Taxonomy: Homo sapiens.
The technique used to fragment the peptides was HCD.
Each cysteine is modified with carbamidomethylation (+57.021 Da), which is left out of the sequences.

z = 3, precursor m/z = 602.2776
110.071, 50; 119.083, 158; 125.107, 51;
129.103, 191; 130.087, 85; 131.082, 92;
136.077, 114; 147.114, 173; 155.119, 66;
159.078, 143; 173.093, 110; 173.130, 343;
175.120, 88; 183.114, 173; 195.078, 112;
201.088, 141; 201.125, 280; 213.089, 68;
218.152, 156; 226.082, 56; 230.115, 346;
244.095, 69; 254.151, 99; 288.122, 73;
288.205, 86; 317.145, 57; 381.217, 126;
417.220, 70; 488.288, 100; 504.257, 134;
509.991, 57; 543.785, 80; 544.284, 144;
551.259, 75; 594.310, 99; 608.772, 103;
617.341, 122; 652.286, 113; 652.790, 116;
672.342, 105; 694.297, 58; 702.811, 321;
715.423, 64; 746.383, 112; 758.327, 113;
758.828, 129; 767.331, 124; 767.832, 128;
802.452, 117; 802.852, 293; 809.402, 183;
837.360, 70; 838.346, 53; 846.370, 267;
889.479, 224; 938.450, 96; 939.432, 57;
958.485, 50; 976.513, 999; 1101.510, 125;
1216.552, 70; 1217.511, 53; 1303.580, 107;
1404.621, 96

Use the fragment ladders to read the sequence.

The neutral mass of the precursor (m/z 602.2776, 3+) is 1803.811 Da.

y ions in order from the C-terminus, measured from water plus a proton (19.018):
y1 147.114: +128.096 = K
y2 218.152: +71.038 = A
y3 381.217: +163.065 = Y
y4 544.284: +163.067 = Y
y5 672.342: +128.058 = Q
y6 809.402: +137.060 = H
y7 938.450: +129.048 = E
y8 1101.510: +163.060 = Y
y9 1216.552: +115.042 = D
y10 1303.580: +87.028 = S
y11 1404.621: +101.041 = T
The whole peptide (MH+) lies 400.20 above the last y ion, matching an open gap

These steps get as far as {400.20}TSDYEHQYYAK, leaving the gaps open.

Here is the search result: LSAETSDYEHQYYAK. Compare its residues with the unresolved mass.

- LSAE: calculated 400.196, observed 400.20
Whole peptide: calculated 1803.795 Da, measured 1803.811.

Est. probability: 99%
Fragment annotation:
  147.114 y1
  218.152 y2
  381.217 y3
  544.284 y4
  672.342 y5
  809.402 y6
  938.450 y7
  1101.510 y8
  551.259 y8++
  1216.552 y9
  608.772 y9++
  1303.580 y10
  652.286 y10++
  1404.621 y11
  702.811 y11++
  767.331 y12++
  802.852 y13++
  846.370 y14++
  201.125 b2
  129.103 y1-H2O
  130.087 y1-NH3
  694.297 y11-NH3++
  758.327 y12-H2O++
  758.828 y12-NH3++
  837.360 y14-H2O++
  183.114 b2-H2O
  254.151 b3-H2O
  173.130 a2
  131.082 SA-CO internal
  159.078 SA internal
  173.093 AE-CO internal
  201.088 AE internal
  288.122 SAE internal
  110.071 H immonium
  136.077 Y immonium
  652.790 y10++ M+1
  767.832 y12++ M+1